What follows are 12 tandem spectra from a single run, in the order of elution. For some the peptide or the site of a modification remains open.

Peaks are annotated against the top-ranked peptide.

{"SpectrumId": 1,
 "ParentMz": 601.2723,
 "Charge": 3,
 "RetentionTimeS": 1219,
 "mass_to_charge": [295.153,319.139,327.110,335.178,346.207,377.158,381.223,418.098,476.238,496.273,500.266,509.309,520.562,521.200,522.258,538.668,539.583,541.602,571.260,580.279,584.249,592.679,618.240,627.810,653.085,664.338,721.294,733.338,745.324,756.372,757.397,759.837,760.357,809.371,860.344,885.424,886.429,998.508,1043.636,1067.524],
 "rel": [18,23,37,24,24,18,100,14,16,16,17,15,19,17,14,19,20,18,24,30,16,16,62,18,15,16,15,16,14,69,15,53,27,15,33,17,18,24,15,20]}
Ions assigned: 335.178 = y5++; 381.223 = y3+; 571.260 = y9-NH3++; 618.240 = int. PSC(cam)LC(cam); 756.372 = y6+; 885.424 = y7+; 886.429 = y7+ isotope; 998.508 = y8+
Peptide call: GEPSC(cam)LC(cam)IESC(cam)KPHK (prob. 90%)
Calculated monoisotopic mass: 1800.7957 Da
Precursor error: -0.4 ppm
Share of listed intensity explained: 35%

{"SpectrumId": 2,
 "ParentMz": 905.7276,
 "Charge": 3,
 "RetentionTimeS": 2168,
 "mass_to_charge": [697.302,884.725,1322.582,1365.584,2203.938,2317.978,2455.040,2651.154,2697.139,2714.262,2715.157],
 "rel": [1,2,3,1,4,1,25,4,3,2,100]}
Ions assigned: 697.302 = b12++; 1322.582 = y11+; 2203.938 = y19+; 2317.978 = y20+; 2455.040 = y21+; 2715.157 = parent+
Peptide call: YPHNPNM(ox)TPSTHPNADLESNFC(cam)R (prob. 60%)

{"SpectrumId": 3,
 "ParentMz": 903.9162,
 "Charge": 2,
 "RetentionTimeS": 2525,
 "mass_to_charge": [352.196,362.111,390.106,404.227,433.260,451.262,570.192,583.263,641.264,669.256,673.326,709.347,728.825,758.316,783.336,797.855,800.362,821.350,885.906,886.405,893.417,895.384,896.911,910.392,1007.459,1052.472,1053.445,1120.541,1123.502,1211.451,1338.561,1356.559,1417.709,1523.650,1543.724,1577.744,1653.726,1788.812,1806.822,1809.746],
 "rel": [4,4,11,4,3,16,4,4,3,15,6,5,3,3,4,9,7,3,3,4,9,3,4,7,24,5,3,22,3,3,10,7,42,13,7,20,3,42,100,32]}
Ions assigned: 362.111 = a3+; 390.106 = b3+; 570.192 = b5-H2O+; 783.336 = b7-NH3+; 800.362 = b7+; 893.417 = y8+; 1007.459 = y9+; 1120.541 = y10+; 1417.709 = y13+; 1577.744 = y14+
Peptide call: DNC(cam)PTVINSSQLDTDK (prob. 90%)
Calculated monoisotopic mass: 1805.8102 Da
Precursor error: +4.3 ppm
Share of listed intensity explained: 31%

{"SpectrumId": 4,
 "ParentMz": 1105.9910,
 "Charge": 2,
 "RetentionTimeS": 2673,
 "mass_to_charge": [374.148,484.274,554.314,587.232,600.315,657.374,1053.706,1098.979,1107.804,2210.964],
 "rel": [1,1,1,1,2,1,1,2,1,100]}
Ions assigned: 374.148 = b3+; 587.232 = y4+; 600.315 = b5+; 2210.964 = parent+
Peptide call: C(cam)VNIIVVGDHGMEEAHC(cam)DR (prob. 60%)

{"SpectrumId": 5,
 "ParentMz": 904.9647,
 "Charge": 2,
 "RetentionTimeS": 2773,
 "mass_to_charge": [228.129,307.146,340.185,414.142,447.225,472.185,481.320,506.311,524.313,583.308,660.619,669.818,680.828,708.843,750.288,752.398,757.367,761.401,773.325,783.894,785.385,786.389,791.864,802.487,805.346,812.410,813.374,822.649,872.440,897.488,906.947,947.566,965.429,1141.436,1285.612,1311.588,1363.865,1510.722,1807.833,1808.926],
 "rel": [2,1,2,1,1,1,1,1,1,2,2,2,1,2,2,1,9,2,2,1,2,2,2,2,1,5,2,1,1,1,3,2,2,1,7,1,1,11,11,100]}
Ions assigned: 307.146 = y2+; 506.311 = b5-H2O+; 524.313 = b5+; 785.385 = y6+; 812.410 = y14++; 1285.612 = y11+; 1510.722 = y13+; 1808.926 = parent+
Peptide call: GKLPQPGQAFPLMHC(cam)K (prob. 90%)
Calculated monoisotopic mass: 1807.9226 Da
Precursor error: -4.3 ppm
Share of listed intensity explained: 66%

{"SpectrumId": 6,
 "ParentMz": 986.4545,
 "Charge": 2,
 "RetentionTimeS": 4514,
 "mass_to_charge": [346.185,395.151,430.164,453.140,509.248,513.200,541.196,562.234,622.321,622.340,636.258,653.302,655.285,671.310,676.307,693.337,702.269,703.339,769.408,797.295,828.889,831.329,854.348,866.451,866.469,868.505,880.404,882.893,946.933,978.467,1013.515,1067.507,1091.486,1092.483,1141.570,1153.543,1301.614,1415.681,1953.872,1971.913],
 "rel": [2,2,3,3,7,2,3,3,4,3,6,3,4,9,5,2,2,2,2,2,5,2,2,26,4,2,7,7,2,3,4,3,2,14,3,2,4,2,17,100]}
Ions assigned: 346.185 = y3+; 430.164 = b5+; 509.248 = y4+; 541.196 = b7-NH3+; 622.340 = y5+; 653.302 = b8-H2O+; 671.310 = b8+; 769.408 = y6+; 828.889 = y14++; 831.329 = b9+; 866.451 = y7+; 1013.515 = y8+; 1141.570 = y9+; 1301.614 = y10+; 1971.913 = parent+
Peptide call: GGNSNGALC(cam)QFPFLYNGR (prob. 99%)
Calculated monoisotopic mass: 1970.9057 Da
Precursor error: -5.7 ppm
Share of listed intensity explained: 62%

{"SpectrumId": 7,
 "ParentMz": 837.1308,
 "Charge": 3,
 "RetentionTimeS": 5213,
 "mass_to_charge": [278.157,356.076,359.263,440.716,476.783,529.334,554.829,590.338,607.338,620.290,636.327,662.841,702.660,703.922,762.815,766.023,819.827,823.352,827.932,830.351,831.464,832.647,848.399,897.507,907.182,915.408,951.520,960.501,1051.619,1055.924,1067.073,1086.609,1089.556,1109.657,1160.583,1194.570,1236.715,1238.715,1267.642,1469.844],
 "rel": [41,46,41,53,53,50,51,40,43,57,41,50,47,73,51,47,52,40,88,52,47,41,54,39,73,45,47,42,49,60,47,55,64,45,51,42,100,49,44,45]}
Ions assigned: 359.263 = y3+; 476.783 = b9++; 554.829 = b11++; 590.338 = b12++; 831.464 = parent-NH3+++; 960.501 = y8+; 1051.619 = b10+; 1067.073 = b21-H2O++; 1089.556 = y9+; 1160.583 = y10+; 1236.715 = b13+
Peptide call: YILLAHAVAVGAGIAEDPM(ox)EIIVK (prob. 90%)
Calculated monoisotopic mass: 2508.3662 Da
Precursor error: +1.7 ppm
Share of listed intensity explained: 28%

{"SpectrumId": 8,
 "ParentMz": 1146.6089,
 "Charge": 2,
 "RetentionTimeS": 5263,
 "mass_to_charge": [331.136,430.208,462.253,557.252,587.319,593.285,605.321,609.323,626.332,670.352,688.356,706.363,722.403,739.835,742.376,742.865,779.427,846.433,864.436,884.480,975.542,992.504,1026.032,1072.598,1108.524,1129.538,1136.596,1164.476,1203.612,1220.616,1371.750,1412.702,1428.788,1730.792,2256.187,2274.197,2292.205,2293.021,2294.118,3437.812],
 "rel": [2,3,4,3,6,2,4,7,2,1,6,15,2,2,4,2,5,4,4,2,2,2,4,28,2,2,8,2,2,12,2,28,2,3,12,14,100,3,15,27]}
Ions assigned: 462.253 = y4+; 587.319 = b5-H2O+; 605.321 = b5+; 609.323 = y5+; 688.356 = b6-H2O+; 706.363 = b6+; 722.403 = y6+; 779.427 = y7+; 846.433 = b8-H2O+; 864.436 = b8+; 975.542 = y9+; 992.504 = b10+; 1026.032 = y20++; 1072.598 = y10+; 1203.612 = b12-NH3+; 1220.616 = b12+; 1371.750 = y13+; 1428.788 = y14+; 2292.205 = parent+
Peptide call: IQYSITGTGADLPPVGLFTVDK (prob. 50%) / IQYSITGTGADLPPVGIFTVDK (prob. 50%)
These differ only by I and L, which have the same mass.
Probable second peptide in the scan: C(cam)GLVPVM(ox)VEQYDADLC(cam)SAPGEASSYYAVAVAK (3+), giving 430.208 = b4+; 626.332 = b6+; 884.480 = y8+; 1129.538 = b10+; 1412.702 = y14+; 1730.792 = y17+

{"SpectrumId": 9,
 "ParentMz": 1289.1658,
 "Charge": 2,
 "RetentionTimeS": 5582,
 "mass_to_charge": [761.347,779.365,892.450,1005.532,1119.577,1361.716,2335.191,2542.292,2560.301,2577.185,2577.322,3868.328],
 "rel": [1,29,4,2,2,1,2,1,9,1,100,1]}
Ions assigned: 761.347 = y6-H2O+; 779.365 = y6+; 892.450 = y7+; 1005.532 = y8+; 1119.577 = y9+; 2335.191 = y21+; 2577.322 = parent+
Peptide call: ELNVGGATNTFLLQNLLPNTEYR (prob. 60%)

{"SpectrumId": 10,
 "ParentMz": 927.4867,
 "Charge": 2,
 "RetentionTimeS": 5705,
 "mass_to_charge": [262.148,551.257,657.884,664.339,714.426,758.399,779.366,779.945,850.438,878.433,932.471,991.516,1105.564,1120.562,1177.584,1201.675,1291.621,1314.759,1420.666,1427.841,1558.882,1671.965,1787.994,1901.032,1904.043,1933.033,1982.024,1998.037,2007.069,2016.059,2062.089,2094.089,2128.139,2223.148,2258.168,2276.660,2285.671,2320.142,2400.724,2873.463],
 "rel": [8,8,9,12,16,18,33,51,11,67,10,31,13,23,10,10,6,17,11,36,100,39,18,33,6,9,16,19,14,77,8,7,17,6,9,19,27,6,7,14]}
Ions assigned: 262.148 = y2+; 779.366 = b7+; 850.438 = a8+; 878.433 = b8+; 991.516 = b9+; 1120.562 = b10+
Peptide call: EHGQDVLVLEKSLGSSR (prob. 75%)

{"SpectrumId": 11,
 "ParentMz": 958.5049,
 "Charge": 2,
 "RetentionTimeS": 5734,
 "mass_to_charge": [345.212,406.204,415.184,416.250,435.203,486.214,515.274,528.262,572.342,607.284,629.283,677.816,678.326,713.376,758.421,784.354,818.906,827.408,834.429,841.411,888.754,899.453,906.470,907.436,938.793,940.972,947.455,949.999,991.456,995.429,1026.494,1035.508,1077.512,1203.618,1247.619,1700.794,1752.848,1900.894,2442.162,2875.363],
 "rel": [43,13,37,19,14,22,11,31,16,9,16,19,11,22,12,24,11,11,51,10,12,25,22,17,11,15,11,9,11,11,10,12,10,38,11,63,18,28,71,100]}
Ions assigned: 345.212 = y3+; 416.250 = y4+; 528.262 = b5+; 827.408 = b8+; 834.429 = y8+
Peptide call: IDDLAALDALAGDFVAPTK (prob. 90%)
Calculated monoisotopic mass: 1914.9939 Da
Precursor error: +0.7 ppm
Share of listed intensity explained: 17%

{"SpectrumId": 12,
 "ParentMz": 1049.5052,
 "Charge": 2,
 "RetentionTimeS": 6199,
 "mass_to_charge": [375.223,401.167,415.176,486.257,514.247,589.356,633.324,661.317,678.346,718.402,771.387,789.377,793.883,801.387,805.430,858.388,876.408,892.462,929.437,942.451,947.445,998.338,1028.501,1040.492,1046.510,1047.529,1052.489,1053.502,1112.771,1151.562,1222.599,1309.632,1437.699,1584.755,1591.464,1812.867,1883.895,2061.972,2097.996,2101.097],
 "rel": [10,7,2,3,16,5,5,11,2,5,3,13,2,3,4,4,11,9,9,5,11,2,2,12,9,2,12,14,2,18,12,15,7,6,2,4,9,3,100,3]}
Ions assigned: 375.223 = y3+; 401.167 = b4+; 486.257 = a5+; 514.247 = b5+; 589.356 = y5+; 633.324 = a6+; 661.317 = b6+; 718.402 = y6+; 789.377 = b7+; 805.430 = y7+; 858.388 = b8-H2O+; 876.408 = b8+; 892.462 = y8+; 929.437 = b9-H2O+; 942.451 = y17++; 947.445 = b9+; 1028.501 = b10-H2O+; 1040.492 = parent-H2O++; 1046.510 = b10+; 1052.489 = y9+; 1151.562 = y10+; 1222.599 = y11+; 1309.632 = y12+; 1437.699 = y13+; 1584.755 = y14+; 1812.867 = y16+; 1883.895 = y17+; 2097.996 = parent+
Peptide call: DVADLFQSAVC(cam)SSETLVEK (prob. 99%)
Calculated monoisotopic mass: 2096.9936 Da
Precursor error: +1.1 ppm
Share of listed intensity explained: 90%

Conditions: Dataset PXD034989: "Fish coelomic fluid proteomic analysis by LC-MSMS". Peptides were produced with trypsin as the protease. Spectrometer: timsTOF Pro.